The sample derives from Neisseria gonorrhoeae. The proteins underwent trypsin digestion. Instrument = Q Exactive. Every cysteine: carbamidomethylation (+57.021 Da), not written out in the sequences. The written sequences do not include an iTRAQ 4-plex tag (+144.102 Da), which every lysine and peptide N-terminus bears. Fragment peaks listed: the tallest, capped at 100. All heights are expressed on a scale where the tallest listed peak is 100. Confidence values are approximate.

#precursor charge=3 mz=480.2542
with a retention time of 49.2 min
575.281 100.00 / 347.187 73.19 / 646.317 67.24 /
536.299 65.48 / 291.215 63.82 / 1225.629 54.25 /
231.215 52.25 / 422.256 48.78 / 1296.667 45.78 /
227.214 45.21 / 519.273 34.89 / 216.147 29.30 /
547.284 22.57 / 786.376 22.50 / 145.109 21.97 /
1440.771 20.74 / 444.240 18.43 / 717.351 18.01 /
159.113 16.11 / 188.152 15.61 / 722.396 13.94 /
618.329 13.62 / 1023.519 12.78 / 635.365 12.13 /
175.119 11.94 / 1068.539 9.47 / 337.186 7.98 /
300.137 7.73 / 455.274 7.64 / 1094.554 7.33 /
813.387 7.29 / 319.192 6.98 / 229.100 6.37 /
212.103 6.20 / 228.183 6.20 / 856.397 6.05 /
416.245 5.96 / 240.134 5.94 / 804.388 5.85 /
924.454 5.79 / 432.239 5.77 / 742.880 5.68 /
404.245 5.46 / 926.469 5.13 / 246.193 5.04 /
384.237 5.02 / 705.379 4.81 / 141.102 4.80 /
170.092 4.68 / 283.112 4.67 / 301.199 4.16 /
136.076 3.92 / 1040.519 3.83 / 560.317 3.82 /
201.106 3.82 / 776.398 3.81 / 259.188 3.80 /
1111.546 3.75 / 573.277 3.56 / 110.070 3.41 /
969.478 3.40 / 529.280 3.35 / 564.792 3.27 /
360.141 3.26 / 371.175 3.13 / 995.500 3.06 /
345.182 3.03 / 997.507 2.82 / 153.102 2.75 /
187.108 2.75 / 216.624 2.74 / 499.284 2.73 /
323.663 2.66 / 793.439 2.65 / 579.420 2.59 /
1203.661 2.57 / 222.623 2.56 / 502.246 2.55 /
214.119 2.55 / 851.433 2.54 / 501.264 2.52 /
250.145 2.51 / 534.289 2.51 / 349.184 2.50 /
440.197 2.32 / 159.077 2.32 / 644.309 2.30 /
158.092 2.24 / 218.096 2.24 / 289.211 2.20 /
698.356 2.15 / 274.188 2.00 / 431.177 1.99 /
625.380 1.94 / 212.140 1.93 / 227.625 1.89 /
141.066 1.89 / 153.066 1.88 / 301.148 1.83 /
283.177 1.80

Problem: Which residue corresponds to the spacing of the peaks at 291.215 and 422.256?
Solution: Between the peaks lies a gap of 131.041, matching methionine (M), for which the residue mass is 131.040.

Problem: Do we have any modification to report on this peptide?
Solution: No, there is none to report.

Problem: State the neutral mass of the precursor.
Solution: The calculation (m/z − 1.00728) × 3 returns 1437.741 Da.

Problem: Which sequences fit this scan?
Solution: AMPMAASVNMK (99%)

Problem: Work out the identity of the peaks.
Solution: [(141.07, "AS-H2O internal"), (145.11, "intact tag"), (159.08, "AS internal"), (159.11, "SV-CO internal"), (187.11, "SV internal"), (188.15, "a(1)"), (201.11, "MP-CO internal"), (214.12, "VN internal"), (216.15, "b(1)"), (229.10, "MP internal"), (274.19, "y(1)-NH3"), (291.22, "y(1)"), (300.14, "PMA internal"), (319.19, "a(2)"), (347.19, "b(2)"), (360.14, "MPM internal"), (371.18, "PMAA internal"), (404.25, "y(2)-H2O"), (416.25, "a(3)"), (422.26, "y(2)"), (431.18, "MPMA internal"), (444.24, "b(3)"), (519.27, "y(3)-NH3"), (536.30, "y(3)"), (547.28, "a(4)"), (575.28, "b(4)"), (635.37, "y(4)"), (646.32, "b(5)"), (705.38, "y(5)-NH3"), (717.35, "b(6)"), (722.40, "y(5)"), (786.38, "b(7)-H2O"), (793.44, "y(6)"), (804.39, "b(7)")]

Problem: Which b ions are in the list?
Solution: b1, b2, b3, b4, b5, b6 and b7.

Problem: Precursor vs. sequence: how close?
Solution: The calculated m/z equals 480.2535; accordingly, the error equals +1.5 ppm.